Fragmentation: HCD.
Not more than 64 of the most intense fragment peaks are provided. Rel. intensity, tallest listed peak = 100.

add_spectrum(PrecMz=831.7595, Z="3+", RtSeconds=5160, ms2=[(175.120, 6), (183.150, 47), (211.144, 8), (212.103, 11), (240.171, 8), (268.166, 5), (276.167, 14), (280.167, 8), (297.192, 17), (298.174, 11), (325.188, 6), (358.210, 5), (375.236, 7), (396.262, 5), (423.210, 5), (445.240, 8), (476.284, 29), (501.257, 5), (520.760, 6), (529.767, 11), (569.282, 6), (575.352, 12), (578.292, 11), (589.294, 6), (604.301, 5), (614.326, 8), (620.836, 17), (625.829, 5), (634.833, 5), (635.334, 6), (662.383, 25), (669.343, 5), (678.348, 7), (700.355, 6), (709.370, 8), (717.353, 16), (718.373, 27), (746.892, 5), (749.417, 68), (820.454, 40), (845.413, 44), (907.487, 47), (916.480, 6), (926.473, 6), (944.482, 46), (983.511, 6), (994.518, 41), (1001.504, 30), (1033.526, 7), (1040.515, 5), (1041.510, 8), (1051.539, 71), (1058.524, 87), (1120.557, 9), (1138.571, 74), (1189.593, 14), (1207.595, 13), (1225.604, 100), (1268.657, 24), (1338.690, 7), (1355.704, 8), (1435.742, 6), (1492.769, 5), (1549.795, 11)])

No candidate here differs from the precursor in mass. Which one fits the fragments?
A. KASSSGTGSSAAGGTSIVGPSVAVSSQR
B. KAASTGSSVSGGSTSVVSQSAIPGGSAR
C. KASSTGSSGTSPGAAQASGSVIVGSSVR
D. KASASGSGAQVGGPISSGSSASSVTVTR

Best fit: D
Matches (b and y ions) = 1 for A, 2 for B, 1 for C and 35 for D.

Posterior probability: 0.99
Fragment matches: y1 at 175.120, internal-PI-CO at 183.150, internal-PI at 211.144, internal-GGP at 212.103, internal-GPI at 268.166, y2 at 276.167, internal-GGPI at 325.188, b4 at 358.210, y3 at 375.236, b10++ at 423.210, b5 at 445.240, y4 at 476.284, b12++ at 501.257, b13-H2O++ at 520.760, b13++ at 529.767, b14-H2O++ at 569.282, y5 at 575.352, b14++ at 578.292, b7 at 589.294, y13-H2O++ at 604.301, b15-H2O++ at 625.829, b15++ at 634.833, b15++ M+1 at 635.334, y6 at 662.383, b16-H2O++ at 669.343, b16++ at 678.348, y15-H2O++ at 709.370, b9 at 717.353, y15++ at 718.373, y16++ at 746.892, y7 at 749.417, y8 at 820.454, b10 at 845.413, y9 at 907.487, a11 at 916.480, b11-H2O at 926.473, b11 at 944.482, y10 at 994.518, b12 at 1001.504, y11-H2O at 1033.526, b13-H2O at 1040.515, y11 at 1051.539, b13 at 1058.524, y12-H2O at 1120.557, y12 at 1138.571, y13-H2O at 1207.595, y13 at 1225.604, b15 at 1268.657, y14 at 1338.690, b16 at 1355.704, y15 at 1435.742, y16 at 1492.769, y17 at 1549.795